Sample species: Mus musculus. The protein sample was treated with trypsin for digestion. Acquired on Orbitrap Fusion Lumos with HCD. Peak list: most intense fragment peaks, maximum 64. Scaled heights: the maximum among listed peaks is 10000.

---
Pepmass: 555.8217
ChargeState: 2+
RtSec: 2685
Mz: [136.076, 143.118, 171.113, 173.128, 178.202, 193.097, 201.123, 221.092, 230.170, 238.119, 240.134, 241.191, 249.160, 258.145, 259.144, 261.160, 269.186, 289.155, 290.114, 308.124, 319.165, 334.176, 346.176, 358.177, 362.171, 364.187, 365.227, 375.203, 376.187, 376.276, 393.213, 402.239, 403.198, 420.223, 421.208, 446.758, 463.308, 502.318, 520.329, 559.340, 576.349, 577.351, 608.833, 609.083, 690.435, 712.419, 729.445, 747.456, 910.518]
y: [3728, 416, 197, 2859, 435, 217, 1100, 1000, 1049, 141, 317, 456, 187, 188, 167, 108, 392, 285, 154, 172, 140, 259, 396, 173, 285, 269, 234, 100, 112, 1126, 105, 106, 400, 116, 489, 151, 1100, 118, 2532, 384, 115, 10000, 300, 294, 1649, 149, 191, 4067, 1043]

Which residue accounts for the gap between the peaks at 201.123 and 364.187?
A gap of 163.064 fits tyrosine (Y), residue mass 163.063.

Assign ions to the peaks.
{"y1 +K[TMT6plex]": 376.276, "y2 +S": 463.308, "y3 +G": 520.329, "y4 +G": 577.351, "y5 +L": 690.435, "y6 +G": 747.456, "y7 +Y": 910.518, "b2 +SL": 201.123, "b3 +Y": 364.187, "b4 +G": 421.208, "y3-H2O": 502.318, "y4-H2O": 559.340, "y6-H2O": 729.445, "y6-H2O++": 365.227, "y7-H2O++": 446.758, "b3-H2O": 346.176, "b4-H2O": 403.198, "a2": 173.128, "a4": 393.213, "internal-GL-CO": 143.118, "internal-GL": 171.113, "internal-YG-CO": 193.097, "internal-YG": 221.092, "internal-LYG": 334.176, "imm. Y": 136.076, "intact tag": 230.170}

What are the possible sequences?
SLYGLGGSK[TMT6plex] (prob. 99%)